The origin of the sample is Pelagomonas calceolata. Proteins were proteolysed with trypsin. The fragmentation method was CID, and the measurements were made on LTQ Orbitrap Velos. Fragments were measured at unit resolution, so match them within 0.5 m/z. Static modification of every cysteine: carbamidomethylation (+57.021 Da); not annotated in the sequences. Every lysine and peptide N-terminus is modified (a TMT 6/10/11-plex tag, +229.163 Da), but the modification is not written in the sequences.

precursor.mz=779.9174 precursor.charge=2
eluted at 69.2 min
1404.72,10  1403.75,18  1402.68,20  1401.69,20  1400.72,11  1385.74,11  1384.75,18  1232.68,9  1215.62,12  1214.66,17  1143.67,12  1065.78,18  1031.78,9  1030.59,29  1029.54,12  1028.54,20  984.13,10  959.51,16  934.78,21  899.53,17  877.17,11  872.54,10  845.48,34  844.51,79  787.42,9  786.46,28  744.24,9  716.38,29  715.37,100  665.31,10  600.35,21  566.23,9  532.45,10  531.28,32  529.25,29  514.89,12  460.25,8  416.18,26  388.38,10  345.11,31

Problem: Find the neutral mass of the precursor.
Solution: 1557.820 Da [(m/z − 1.00728) × 2].

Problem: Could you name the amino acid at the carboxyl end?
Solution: The residue is arginine (R).

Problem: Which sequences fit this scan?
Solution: DALADALEAAVDR - 0.99

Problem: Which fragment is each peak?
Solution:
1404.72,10[unassigned]  1403.75,18[unassigned]  1402.68,20[unassigned]  1401.69,20[unassigned]  1400.72,11[unassigned]  1385.74,11[b12 M+1]  1384.75,18[b12]  1232.68,9[unassigned]  1215.62,12[y12 M+1]  1214.66,17[y12]  1143.67,12[y11]  1065.78,18[unassigned]  1031.78,9[y10 M+1]  1030.59,29[y10]  1029.54,12[b8 M+1]  1028.54,20[b8]  984.13,10[unassigned]  959.51,16[y9]  934.78,21[unassigned]  899.53,17[b7]  877.17,11[unassigned]  872.54,10[unassigned]  845.48,34[y8 M+1]  844.51,79[y8]  787.42,9[b6 M+1]  786.46,28[b6]  744.24,9[unassigned]  716.38,29[b5 M+1]  715.37,100[b5]  665.31,10[unassigned]  600.35,21[b4]  566.23,9[unassigned]  532.45,10[y5 M+1]  531.28,32[y5]  529.25,29[b3]  514.89,12[unassigned]  460.25,8[y4]  416.18,26[b2]  388.38,10[a2]  345.11,31[b1]

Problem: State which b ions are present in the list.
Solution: b1, b2, b3, b4, b5, b6, b7, b8 and b12.